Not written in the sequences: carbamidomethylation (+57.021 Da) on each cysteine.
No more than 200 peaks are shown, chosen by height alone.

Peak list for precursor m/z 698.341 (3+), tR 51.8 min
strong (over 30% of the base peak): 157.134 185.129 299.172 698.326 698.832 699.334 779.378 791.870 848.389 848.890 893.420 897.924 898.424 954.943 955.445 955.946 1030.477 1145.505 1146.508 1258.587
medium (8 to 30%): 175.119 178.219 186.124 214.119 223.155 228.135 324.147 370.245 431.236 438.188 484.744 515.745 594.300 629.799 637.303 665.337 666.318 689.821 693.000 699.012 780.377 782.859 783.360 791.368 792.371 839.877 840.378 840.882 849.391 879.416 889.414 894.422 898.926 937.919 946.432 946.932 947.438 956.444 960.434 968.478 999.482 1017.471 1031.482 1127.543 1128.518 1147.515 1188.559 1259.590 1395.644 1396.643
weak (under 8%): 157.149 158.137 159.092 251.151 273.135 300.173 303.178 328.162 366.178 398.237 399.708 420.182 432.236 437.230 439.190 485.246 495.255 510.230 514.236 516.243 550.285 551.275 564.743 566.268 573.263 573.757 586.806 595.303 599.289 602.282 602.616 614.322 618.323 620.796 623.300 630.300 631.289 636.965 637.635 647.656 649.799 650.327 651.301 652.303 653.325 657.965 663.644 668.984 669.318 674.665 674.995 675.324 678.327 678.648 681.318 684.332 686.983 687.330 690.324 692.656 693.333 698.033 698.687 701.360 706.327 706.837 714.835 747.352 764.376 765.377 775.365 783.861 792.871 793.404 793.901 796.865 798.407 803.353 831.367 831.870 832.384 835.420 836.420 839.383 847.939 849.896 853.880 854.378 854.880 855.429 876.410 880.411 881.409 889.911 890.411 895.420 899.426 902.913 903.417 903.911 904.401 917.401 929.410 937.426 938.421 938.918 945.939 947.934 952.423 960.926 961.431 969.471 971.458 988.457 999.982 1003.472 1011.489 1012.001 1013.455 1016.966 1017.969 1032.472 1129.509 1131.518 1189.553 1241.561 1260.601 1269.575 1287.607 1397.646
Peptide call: ALNVNWHIDHNNAYQQR (confidence 99%)
Mods: none | Monoisotopic mass: 2091.9987 Da | Explained intensity: 69% | Bond coverage: 16 of 16 | Organism: Macaca mulatta | Measured neutral mass: 2092.001 Da | Order not shown by the fragments: none
Peak annotations: 175.119 -> y1, 303.178 -> y2, 431.236 -> y3, 594.300 -> y4, 665.337 -> y5, 779.378 -> y6, 893.420 -> y7, 1030.477 -> y8, 515.745 -> y8++, 1145.505 -> y9, 573.263 -> y9++, 1258.587 -> y10, 629.799 -> y10++, 1395.644 -> y11, 791.368 -> y12++, 848.389 -> y13++, 897.924 -> y14++, 954.943 -> y15++, 636.965 -> y15+++, 1011.489 -> y16++, 674.665 -> y16+++, 185.129 -> b2, 299.172 -> b3, 398.237 -> b4, 835.420 -> b7, 714.835 -> b12++, 1013.455 -> y8-NH3, 564.743 -> y9-NH3++, 1241.561 -> y10-NH3, 620.796 -> y10-H2O++, 689.821 -> y11-NH3++, 782.859 -> y12-NH3++, 839.383 -> y13-H2O++, 839.877 -> y13-NH3++, 889.414 -> y14-NH3++, 945.939 -> y15-H2O++, 946.432 -> y15-NH3++, 495.255 -> b5-NH3, 706.327 -> b12-NH3++, 157.134 -> a2, 370.245 -> a4, 692.656 -> precursor-NH3+++, 186.124 -> internal NV-CO, 214.119 -> internal NV, 223.155 -> internal HI-CO, 228.135 -> internal LN, 251.151 -> internal HI, 324.147 -> internal WH, 328.162 -> internal NVN, 366.178 -> internal HID, 437.230 -> internal WHI, 438.188 -> internal NWH, 551.275 -> internal NWHI, 159.092 -> imm(W), 158.137 -> a2 13C, 300.173 -> b3 13C, 432.236 -> y3 13C, 439.190 -> internal NWH 13C, 516.243 -> y8++ 13C, 595.303 -> y4 13C, 630.300 -> y10++ 13C, 637.303 -> y15+++ 13C, 637.635 -> y15+++ 13C2, 674.995 -> y16+++ 13C, 675.324 -> y16+++ 13C2, 690.324 -> y11-NH3++ 13C, 780.377 -> y6 13C, 783.360 -> y12-NH3++ 13C, 783.861 -> y12-NH3++ 13C2, 791.870 -> y12++ 13C, 792.371 -> y12++ 13C2, 792.871 -> y12++ 13C3, 836.420 -> b7 13C, 840.378 -> y13-NH3++ 13C, 840.882 -> y13-NH3++ 13C2, 848.890 -> y13++ 13C, 849.391 -> y13++ 13C2, 849.896 -> y13++ 13C3, 889.911 -> y14-NH3++ 13C, 890.411 -> y14-NH3++ 13C2, 894.422 -> y7 13C, 895.420 -> y7 13C2, 898.424 -> y14++ 13C, 898.926 -> y14++ 13C2, 899.426 -> y14++ 13C3, 946.932 -> y15-NH3++ 13C, 947.438 -> y15-NH3++ 13C2, 947.934 -> y15-NH3++ 13C3, 955.445 -> y15++ 13C, 955.946 -> y15++ 13C2, 956.444 -> y15++ 13C3, 1031.482 -> y8 13C, 1146.508 -> y9 13C, 1147.515 -> y9 13C2, 1259.590 -> y10 13C, 1260.601 -> y10 13C2, 1396.643 -> y11 13C, 1397.646 -> y11 13C2

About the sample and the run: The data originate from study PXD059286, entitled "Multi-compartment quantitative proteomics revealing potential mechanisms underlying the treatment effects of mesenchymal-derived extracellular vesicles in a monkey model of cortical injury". The biological source of the sample is Macaca mulatta. Recorded for this sample: material: depleted plasma; health: cortical injury of primary motor cortex; time: 14 days after injury (before second infusion). enzyme=trypsin. Run on Orbitrap Fusion Lumos, fragmented with HCD.